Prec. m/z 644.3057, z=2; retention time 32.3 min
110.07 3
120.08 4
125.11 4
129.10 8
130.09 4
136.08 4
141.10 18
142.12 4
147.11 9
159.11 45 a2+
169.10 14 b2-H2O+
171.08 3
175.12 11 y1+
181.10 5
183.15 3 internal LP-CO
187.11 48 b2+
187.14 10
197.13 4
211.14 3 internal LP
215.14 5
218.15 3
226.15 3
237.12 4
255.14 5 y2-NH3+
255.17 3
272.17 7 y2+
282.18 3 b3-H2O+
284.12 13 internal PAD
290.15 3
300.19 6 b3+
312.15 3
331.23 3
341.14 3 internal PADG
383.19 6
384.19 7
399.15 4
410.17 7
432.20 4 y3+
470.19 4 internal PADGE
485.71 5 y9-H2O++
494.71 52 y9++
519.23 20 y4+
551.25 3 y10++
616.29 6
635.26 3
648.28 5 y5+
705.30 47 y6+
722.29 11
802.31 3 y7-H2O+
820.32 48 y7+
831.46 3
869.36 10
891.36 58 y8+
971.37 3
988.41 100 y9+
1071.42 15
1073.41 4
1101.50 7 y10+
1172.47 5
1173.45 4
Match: SVLPADGESC[Carbamidomethyl]PR [99%]
Modified residues: carbamidomethylation on C10
Elemental formula: C52H86N16O20S
Monoisotopic mass: 1286.5925 Da
Precursor error: +3.4 ppm
Protein: Docking protein 3 (DOK3, Q7L591)
Position in protein: 135-146
Order taken from the database: S1-V2

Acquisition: The material is from Homo sapiens. Experimental condition: clinical group: histologically normal; time: adult; material: B cells; extract: basic reversed-phase peptide fractionation; method: basic reversed-phase fractionation, LTQ Orbitrap Elite; fraction: 17. Fragmentation was carried out by HCD.